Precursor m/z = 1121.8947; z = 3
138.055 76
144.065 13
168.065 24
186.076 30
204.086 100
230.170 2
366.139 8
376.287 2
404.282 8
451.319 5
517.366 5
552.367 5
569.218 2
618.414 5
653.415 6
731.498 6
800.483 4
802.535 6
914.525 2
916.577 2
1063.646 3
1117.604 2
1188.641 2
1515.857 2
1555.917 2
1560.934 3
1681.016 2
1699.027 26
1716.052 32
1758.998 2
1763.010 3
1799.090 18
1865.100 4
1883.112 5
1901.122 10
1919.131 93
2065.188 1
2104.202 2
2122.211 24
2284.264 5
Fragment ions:
- 451.319: y1 +K[+304.2071]
- 552.367: y2 +T
- 653.415: y3 +T
- 800.483: y4 +F
- 914.525: y5 +N
- 404.282: b1 +[+304.2071]-V
- 517.366: b2 +L
- 618.414: b3 +T
- 731.498: b4 +L
- 802.535: b5 +A
- 916.577: b6 +N
- 1063.646: b7 +F
- 376.287: a1
- 138.055: ox HexNAc fragment
- 144.065: ox HexNAc fragment
- 168.065: ox HexNAc-2H2O
- 186.076: ox HexNAc-H2O
- 204.086: ox HexNAc
- 366.139: ox HexHexNAc
- 1716.052: Y0
- 1919.131: Y1
- 2065.188: Y1+Fuc
- 2122.211: Y2
- 2284.264: Y3
Putative IDs: {"[+304.2071]-VLTLAN[+1647.6132]FTTK[+304.2071]": "90%"}
PTMs: a TMTpro tag on the N-terminus, an N-glycan of composition HexNAc5Hex3Fuc1 on N6 and a TMTpro tag on K10
Chemical formula: C131[13C]14H241N19[15N]4O65
Theoretical neutral mass: 3362.6611 Da
Precursor mass error: +0.3 ppm
Explained intensity: 85%
Protein: Thy-1 membrane glycoprotein (Thy1, P01830)
Residues whose order the peaks leave open: none

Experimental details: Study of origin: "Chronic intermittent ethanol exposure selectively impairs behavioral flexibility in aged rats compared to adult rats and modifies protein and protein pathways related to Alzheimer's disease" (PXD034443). The analysed material came from Rattus norvegicus. Sample details: material: hippocampus; time: young adult (8 weeks old at start); tmt mix: ethanol gavage and water gavage rats; fraction: 20. Proteins were proteolysed with trypsin. MS instrument: Q Exactive HF.